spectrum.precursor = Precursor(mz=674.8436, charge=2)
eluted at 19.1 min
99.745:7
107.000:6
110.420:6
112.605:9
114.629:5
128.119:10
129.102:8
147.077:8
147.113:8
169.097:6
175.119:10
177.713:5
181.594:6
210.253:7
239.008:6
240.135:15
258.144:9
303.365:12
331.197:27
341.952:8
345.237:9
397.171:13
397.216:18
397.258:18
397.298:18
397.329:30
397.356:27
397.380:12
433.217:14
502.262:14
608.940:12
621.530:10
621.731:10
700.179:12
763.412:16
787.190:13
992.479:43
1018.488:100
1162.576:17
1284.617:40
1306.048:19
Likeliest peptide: VSAVNDAGPGKPSK with a sodium ion in place of a proton (+21.982 Da) (unlocalised)
How sure: about even
Neutral mass: 1347.673 Da
Ions assigned: y1-H2O+ 129.102; y1+ 147.113; b2-H2O+ 169.097; b3-H2O+ 240.135; b3+ 258.144; y3+ 331.197; y10+ 992.479; b11+ 1018.488; y12+ 1162.576

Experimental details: The sample was taken from Schistosoma mansoni. Reanalysis of shotgun proteomics data from dissected esophageal fragments of adult Schistosoma mansoni worms, aimed at characterising esophageal gland proteins (such as MEG proteins) as potential vaccine antigens. The original design compared esophageal fragments with the posterior male body as a reference proteome. The sample: material: esophageal fragment of adult worm; time: adult, 45 days after mouse infection. Protease for the digest: trypsin. Analysis was carried out on Q Exactive HF.